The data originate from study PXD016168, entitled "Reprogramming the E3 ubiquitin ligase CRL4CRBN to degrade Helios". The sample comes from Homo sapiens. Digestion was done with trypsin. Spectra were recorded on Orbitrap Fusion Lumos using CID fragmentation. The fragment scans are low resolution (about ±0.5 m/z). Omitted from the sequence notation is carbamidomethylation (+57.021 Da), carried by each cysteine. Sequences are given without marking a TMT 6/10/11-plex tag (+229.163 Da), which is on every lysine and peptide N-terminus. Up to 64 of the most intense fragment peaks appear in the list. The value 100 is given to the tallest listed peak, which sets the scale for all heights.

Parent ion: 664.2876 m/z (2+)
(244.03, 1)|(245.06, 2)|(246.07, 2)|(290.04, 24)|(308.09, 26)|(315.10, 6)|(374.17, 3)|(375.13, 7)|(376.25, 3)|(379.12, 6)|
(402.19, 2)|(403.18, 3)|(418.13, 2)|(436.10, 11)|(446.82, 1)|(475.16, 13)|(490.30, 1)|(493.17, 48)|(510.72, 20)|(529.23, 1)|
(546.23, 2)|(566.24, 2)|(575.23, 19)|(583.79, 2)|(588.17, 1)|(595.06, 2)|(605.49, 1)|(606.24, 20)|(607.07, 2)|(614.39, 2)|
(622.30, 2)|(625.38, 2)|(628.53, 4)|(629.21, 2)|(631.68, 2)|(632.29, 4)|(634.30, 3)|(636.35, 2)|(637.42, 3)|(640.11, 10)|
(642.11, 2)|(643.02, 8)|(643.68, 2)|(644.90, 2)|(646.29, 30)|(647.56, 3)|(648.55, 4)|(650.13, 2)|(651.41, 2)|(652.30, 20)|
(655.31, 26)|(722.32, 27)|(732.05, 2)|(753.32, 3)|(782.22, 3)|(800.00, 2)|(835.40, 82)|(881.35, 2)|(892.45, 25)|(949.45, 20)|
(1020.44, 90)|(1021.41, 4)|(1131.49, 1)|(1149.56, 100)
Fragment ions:
308.09 → y2
379.12 → y3
436.10 → y4
493.17 → y5
606.24 → y6
753.32 → y7
575.23 → b3
722.32 → b4
835.40 → b5
892.45 → b6
949.45 → b7
1020.44 → b8
1149.56 → b9
290.04 → y2-H2O
418.13 → y4-H2O
475.16 → y5-H2O
655.31 → precursor-H2O^2
607.07 → y6+i
1021.41 → b8+i
Leading candidate: DDDFLGGAEC
Est. probability: 0.99
PTMs: only the fixed ones; Calculated mass: 1326.5601 Da; Precursor error: +0.4 ppm; Backbone bonds with an ion: 7 of 9; From protein: Copine-1 (CPNE1, Q99829); Position in protein: 90-99; Taxon: Homo sapiens; Measured neutral mass: 1326.561 Da; Termini: one end was not made by the enzyme